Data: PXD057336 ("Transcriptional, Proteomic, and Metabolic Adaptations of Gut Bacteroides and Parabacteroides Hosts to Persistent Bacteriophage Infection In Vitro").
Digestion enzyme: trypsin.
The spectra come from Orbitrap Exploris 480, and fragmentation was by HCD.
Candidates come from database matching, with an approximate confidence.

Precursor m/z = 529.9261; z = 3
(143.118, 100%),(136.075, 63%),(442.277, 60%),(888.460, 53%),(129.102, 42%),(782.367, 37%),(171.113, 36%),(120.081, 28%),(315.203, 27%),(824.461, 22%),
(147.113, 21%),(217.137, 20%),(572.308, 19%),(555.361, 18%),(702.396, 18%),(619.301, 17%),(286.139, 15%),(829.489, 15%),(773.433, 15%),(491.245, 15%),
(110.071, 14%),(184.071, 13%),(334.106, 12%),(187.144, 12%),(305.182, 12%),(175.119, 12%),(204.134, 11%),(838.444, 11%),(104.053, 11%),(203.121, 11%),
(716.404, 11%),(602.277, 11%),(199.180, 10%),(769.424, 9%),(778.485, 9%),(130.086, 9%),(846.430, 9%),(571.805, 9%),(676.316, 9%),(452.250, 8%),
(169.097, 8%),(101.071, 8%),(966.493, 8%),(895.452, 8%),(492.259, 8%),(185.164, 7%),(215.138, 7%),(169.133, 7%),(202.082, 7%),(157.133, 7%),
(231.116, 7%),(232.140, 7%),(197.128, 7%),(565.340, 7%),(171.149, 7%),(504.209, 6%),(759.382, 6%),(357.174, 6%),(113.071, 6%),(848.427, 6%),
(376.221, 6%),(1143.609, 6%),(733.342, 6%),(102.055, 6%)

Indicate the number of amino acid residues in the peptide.
The peptide is 15 residues long.

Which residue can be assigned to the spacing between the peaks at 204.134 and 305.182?
The distance between the peaks is 101.048, which fits the residue mass of threonine (T), 101.048.

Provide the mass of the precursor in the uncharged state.
1586.756 Da; that is (m/z − 1.00728) times 3.

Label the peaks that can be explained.
y1 = 147.113, y2 = 204.134, y3 = 305.182, y4 = 376.221, y5 = 491.245, y6 = 619.301, y7 = 782.367, y8 = 895.452, y9 = 966.493, b2 = 171.113, y1-H2O = 129.102, y1-NH3 = 130.086, y6-NH3 = 602.277, a2 = 143.118, imm Q = 101.071, imm Y = 136.075

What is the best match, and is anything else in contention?
GLNSSYAIYQDATGK
Match probability: 0.99
Other contenders: n/a
Likely interfering peptide: AVDAM[Oxidation]IPIGR (2+, m/z 529.79): y1 = 175.119, y2 = 232.140, b3 = 286.139, b4 = 357.174, y4 = 442.277, b5 = 504.209, y5 = 555.361, y6 = 702.396, y7 = 773.433, y8 = 888.460